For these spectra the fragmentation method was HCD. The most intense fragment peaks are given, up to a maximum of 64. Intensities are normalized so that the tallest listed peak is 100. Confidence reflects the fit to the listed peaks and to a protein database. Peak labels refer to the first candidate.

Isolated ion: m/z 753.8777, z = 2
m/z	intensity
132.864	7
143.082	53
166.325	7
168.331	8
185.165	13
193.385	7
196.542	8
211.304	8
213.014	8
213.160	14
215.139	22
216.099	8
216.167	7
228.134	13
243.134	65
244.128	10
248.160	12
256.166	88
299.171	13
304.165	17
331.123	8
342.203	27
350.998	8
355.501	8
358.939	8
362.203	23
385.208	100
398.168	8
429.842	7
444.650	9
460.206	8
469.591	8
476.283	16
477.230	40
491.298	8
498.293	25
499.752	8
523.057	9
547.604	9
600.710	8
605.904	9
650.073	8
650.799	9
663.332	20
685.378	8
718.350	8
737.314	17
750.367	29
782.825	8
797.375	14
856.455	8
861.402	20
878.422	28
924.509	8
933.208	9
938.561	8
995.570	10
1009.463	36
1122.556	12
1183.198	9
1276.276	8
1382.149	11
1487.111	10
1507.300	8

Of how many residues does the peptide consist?
The peptide is 13 residues long.

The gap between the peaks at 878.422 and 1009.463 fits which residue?
Measured gap 131.041 versus residue mass 131.040: a match to methionine (M).

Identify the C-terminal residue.
Lysine, written K.

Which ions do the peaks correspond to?
b1 at 143.082; LE-CO internal at 215.139; QS internal at 216.099; LE internal at 243.134; y2 at 248.160; b2 at 256.166; DNT internal at 331.123; y3 at 362.203; b3 at 385.208; y4-NH3 at 460.206; y4 at 477.230; b4 at 498.293; y6 at 663.332; y7 at 750.367; y8-NH3 at 861.402; y8 at 878.422; y9 at 1009.463; y10 at 1122.556

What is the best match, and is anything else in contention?
(carb)-VLELMQSSVDNTK, 99%